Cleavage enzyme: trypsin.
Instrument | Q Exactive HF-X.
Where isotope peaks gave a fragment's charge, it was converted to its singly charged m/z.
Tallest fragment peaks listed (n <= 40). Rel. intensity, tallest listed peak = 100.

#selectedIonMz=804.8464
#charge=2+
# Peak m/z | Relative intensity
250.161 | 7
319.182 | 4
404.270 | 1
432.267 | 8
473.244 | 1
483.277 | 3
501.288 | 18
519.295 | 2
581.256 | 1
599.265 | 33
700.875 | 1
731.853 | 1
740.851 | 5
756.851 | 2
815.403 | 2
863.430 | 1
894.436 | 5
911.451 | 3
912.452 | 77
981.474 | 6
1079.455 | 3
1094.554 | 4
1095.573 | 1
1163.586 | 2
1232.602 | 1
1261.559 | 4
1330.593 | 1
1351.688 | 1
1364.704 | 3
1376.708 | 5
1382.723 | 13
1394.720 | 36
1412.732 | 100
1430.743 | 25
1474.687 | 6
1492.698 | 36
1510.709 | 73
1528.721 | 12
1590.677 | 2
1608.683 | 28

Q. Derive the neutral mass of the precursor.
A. 1607.678 Da, from (m/z − 1.00728) × 2.

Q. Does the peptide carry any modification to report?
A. Modified: yes (a heavy SILAC label on R1, phosphorylation on S3, phosphorylation on S5 and a heavy SILAC label on R13).

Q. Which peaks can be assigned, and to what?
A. 473.244 y3 +YER[+6.0201], 815.403 y7, 912.452 y8 +P, 1079.455 y9 +S[+79.9663], 250.161 b2 +R[+6.0201]S, 894.436 y8-H2O, 981.474 y9-H3PO4, 1094.554 y10-H3PO4, 1261.559 y11-H3PO4, 319.182 b3-H3PO4, 432.267 b4-H3PO4, 599.265 b5-H3PO4, 1330.593 b12-H3PO4, 1608.683 prec

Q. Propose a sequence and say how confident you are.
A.
1. R[+6.0201]SS[+79.9663]LS[+79.9663]PPSSAYER[+6.0201]: good

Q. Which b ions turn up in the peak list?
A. b2.